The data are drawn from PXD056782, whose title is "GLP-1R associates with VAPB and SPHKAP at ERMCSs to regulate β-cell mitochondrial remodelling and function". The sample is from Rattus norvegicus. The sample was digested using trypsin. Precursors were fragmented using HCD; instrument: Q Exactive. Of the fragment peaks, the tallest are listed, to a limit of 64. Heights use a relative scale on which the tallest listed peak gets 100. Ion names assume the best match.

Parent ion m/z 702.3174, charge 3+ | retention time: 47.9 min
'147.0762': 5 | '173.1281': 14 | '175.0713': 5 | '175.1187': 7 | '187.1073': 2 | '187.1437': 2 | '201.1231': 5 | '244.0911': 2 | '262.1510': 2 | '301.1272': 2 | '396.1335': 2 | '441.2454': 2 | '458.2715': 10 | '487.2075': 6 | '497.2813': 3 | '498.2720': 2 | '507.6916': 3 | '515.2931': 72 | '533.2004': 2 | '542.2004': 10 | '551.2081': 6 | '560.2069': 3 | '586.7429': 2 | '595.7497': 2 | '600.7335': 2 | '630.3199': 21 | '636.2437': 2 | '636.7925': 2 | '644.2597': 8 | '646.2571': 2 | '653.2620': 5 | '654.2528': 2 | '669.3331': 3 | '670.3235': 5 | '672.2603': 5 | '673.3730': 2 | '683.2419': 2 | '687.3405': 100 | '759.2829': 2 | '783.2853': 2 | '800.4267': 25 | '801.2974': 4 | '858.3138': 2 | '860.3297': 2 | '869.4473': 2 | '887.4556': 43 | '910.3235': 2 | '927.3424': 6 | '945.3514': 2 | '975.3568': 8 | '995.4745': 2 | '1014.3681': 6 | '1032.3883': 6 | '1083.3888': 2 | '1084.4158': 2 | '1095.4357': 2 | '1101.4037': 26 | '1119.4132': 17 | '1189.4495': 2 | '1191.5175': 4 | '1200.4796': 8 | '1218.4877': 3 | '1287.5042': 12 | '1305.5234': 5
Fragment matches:
- 175.12: y1
- 262.15: y2
- 458.27: y4
- 515.29: y5
- 630.32: y6
- 687.34: y7
- 800.43: y8
- 887.46: y9
- 175.07: b2
- 672.26: b7
- 759.28: b8
- 860.33: b9
- 975.36: b10
- 1032.39: b11
- 1119.41: b12
- 560.21: b12^2+
- 1218.49: b13
- 1305.52: b14
- 653.26: b14^2+
- 441.25: y4-17
- 497.28: y5-18
- 498.27: y5-17
- 669.33: y7-18
- 670.32: y7-17
- 869.45: y9-18
- 244.09: b3-18
- 654.25: b7-18
- 1014.37: b11-18
- 507.69: b11-18^2+
- 1101.40: b12-18
- 551.21: b12-18^2+
- 1200.48: b13-18
- 600.73: b13-18^2+
- 1287.50: b14-18
- 644.26: b14-18^2+
- 147.08: a2
- 173.13: int. SL-28
- 187.11: int. SV
- 201.12: int. SL
Proposed sequence: SSSGSEHSTDGSVSLGDGPVSR (almost certain, 99%)
Calculated monoisotopic mass: 2103.9305 Da
Precursor error: -0.1 ppm
Bonds covered: 15 of 21
Observed mass: 2103.930 Da